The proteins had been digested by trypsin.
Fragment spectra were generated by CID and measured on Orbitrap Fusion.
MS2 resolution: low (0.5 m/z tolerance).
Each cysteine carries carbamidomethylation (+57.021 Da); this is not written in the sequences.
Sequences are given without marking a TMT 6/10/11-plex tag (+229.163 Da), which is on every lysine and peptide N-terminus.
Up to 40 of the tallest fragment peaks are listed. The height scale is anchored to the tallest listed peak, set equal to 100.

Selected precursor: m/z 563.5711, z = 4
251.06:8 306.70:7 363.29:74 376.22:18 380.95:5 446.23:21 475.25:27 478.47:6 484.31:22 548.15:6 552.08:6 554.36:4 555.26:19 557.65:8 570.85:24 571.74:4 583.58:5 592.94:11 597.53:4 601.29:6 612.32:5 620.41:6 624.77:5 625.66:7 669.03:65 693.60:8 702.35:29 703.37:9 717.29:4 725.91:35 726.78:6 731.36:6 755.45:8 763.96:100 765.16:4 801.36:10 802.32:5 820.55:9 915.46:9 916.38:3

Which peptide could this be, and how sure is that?
LPDFVNPVHYDLHVK (confidence 99%)

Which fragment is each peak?
763.96 [b11^2], 363.29 [y4^2], 669.03 [y9^2], 725.91 [y10^2], 702.35 [b4], 475.25 [y2], 570.85 [y7^2], 484.31 [y10^3], 446.23 [y9^3], 555.26 [b3], 376.22 [y1], 592.94 [b13^3], 801.36 [b5], 703.37 [b4 isotope], 915.46 [b6], 820.55 [b12^2], 306.70 [y3^2], 620.41 [y8^2], 802.32 [b5 isotope], 612.32 [y3], 624.77 [b9^2], 916.38 [b6 isotope]